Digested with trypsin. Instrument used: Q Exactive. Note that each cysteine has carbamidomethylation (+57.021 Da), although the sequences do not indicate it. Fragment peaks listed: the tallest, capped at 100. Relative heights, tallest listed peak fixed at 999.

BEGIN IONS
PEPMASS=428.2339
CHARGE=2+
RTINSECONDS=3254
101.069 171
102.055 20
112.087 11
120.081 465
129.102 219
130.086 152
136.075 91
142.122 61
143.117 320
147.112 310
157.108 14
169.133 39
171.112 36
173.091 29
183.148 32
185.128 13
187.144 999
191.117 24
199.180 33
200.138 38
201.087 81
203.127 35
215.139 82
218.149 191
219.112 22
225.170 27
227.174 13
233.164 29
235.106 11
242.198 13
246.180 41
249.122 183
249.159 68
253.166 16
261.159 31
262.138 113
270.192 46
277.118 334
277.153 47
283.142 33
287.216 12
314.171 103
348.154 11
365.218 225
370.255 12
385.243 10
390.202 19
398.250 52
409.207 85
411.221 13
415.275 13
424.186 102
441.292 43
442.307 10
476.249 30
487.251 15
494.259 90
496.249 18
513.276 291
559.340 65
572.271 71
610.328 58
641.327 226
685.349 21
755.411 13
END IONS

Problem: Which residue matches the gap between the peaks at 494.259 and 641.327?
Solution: gap=147.068; residue=phenylalanine (F); residue mass=147.068

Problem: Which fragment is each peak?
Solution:
mz,ion
147.112,y1
218.149,y2
365.218,y3
494.259,y4
641.327,y5
215.139,b2
129.102,y1-H2O
130.086,y1-NH3
200.138,y2-H2O
476.249,y4-H2O
187.144,a2
191.117,int. FA-CO
219.112,int. FA
233.164,int. LF-CO
249.122,int. FE-CO
261.159,int. LF
277.118,int. FE
348.154,int. EFA
390.202,int. LFE
424.186,int. FEF
102.055,E immonium
120.081,F immonium

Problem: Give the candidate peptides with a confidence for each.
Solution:
#1 TLFEFAK	0.99
Likely co-fragmented peptide: RLQDPLAELVK (3+, m/z 427.92): y2 246.180, b2 270.192, b3 398.250, b4 513.276, y5 559.340, b5 610.328